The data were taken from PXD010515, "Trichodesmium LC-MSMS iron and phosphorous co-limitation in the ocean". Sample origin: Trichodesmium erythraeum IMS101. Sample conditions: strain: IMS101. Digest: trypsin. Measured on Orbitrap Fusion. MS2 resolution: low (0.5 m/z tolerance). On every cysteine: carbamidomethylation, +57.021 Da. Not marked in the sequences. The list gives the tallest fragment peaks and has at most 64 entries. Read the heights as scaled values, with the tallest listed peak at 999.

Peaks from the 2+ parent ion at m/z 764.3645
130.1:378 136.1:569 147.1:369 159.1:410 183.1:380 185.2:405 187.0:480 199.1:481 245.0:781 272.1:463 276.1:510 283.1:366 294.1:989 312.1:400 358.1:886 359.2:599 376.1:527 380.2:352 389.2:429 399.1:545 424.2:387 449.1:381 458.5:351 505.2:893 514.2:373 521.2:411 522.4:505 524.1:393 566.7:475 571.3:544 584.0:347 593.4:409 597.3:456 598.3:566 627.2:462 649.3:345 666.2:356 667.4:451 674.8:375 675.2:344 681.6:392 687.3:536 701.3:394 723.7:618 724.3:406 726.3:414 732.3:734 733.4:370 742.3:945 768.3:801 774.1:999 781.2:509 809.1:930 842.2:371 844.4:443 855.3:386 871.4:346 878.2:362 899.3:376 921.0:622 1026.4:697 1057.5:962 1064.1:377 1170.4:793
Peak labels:
- 147.1: y1
- 294.1: y2
- 521.2: y4
- 768.3: y6
- 855.3: y7
- 1057.5: y9
- 1170.4: y10
- 245.0: b2
- 358.1: b3
- 276.1: y2-H2O
Proposed sequence: M[Oxidation]PLLSDSSCQVFK, probability 99%
Mods: oxidation on M1
Formula: C65H106N16O22S2
Precursor mass error: +2.3 ppm
Share of listed intensity explained: 21%
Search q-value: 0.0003
Organism: Trichodesmium erythraeum
Measured neutral mass: 1526.714 Da
Residues the ladder does not order: M1-P2, S5-D6, S8-C9, Q10-V11